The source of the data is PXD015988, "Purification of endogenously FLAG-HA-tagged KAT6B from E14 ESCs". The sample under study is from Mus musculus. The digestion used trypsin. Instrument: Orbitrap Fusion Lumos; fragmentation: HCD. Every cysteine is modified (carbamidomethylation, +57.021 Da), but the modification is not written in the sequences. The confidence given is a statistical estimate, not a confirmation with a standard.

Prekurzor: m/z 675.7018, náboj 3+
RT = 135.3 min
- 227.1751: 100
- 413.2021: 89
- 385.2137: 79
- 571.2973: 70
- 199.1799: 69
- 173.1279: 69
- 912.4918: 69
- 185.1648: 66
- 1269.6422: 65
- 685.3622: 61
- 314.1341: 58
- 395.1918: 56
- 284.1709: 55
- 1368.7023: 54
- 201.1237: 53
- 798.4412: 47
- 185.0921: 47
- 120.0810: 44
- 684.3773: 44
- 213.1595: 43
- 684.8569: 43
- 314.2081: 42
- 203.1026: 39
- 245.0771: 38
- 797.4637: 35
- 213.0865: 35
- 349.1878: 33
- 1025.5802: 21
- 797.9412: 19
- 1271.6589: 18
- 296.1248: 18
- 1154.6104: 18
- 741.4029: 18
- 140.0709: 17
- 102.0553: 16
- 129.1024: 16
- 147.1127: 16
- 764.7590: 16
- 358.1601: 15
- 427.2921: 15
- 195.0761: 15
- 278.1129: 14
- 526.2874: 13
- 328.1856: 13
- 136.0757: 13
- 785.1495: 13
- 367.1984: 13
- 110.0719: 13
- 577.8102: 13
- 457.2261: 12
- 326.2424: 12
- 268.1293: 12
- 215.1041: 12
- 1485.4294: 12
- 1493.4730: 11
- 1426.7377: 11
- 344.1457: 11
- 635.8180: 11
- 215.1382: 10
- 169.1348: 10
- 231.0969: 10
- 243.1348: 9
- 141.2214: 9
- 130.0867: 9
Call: ETTVLLVDELDLLWTHK 99%
Mods: none
Precursor mass error: +0.3 ppm
Bond coverage: 14 of 16
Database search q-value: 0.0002
Source protein: Origin recognition complex subunit 1 (Orc1, Q9Z1N2)
Protein positions: 592-608
Marked peaks: a1+ (102.06), H immonium (110.07), y1-H2O+ (129.10), y1-NH3+ (130.09), y1+ (147.11), internal-TV-CO (173.13), internal-VL-CO (185.16), internal-LL-CO (199.18), internal-TV (201.12), a2+ (203.10), b2-H2O+ (213.09), internal-VL (213.16), internal-EL-CO (215.14), internal-LL (227.18), b2+ (231.10), internal-EL (243.13), internal-DE (245.08), y2+ (284.17), b3-H2O+ (314.13), internal-TVL (314.21), internal-VLL (326.24), internal-LVD (328.19), internal-VDE (344.15), internal-DEL (358.16), y3+ (385.21), b4-H2O+ (413.20), internal-TVLL (427.29), internal-LVDE (457.23), b5-H2O+ (526.29), y4+ (571.30), y9++ (577.81), y5+ (684.38), y11++ (684.86), y11++ 13C (685.36), y12++ (741.40), y6+ (797.46), y13++ (797.94), y7+ (912.49), y8+ (1025.58), y9+ (1154.61), y10+ (1269.64), y11+ (1368.70)